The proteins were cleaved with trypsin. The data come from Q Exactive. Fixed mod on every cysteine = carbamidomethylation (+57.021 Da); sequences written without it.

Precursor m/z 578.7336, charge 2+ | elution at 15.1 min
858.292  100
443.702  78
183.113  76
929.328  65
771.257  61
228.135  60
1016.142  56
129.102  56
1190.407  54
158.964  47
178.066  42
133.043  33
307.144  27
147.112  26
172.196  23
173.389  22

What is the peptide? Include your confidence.
INASGSCCCK 99%

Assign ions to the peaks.
y1 at 147.112 | y2 at 307.144 | y6 at 771.257 | y7 at 858.292 | y8 at 929.328 | b2 at 228.135 | y1-H2O at 129.102 | imm(C(cam)) at 133.043

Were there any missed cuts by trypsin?
Missed sites: 0.